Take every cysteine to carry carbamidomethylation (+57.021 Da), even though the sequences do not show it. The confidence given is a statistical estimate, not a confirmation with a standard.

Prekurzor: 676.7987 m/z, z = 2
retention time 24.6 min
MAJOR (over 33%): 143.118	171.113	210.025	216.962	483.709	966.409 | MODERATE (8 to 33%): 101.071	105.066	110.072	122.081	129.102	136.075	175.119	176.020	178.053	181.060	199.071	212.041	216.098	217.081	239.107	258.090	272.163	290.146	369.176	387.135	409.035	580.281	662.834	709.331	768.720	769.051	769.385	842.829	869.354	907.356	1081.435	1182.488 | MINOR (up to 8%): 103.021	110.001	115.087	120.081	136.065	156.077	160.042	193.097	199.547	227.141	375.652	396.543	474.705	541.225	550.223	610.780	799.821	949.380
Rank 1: GITDPCESGNFR (firm, 99%)
Mods: only the fixed ones
Calculated monoisotopic mass: 1351.5827 Da
Mass error: +0.1 ppm
Intensity explained: 51%
From protein: Interleukin enhancer-binding factor 2 (ILF2, Q12905)
Protein positions: 286-297
Protein's organism: Homo sapiens
Observed mass: 1351.583 Da
Peptide ends: one end was not made by the enzyme
Fragment assignments: Imm-F 120.081; a2 143.118; b2 171.113; y1 175.119; internal-TD-H2O 199.071; internal-TD 217.081; internal-PC 258.090; b3 272.163; b4-H2O 369.176; internal-PCE 387.135; y8-H2O 2+ 474.705; y8 2+ 483.709; y9 2+ 541.225; y5 580.281; y6 709.331; y7 869.354; y8-NH3 949.380; y8 966.409; y9 1081.435; y10 1182.488

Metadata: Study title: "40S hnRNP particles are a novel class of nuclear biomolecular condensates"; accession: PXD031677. The sample comes from Homo sapiens. Proteins were digested with trypsin.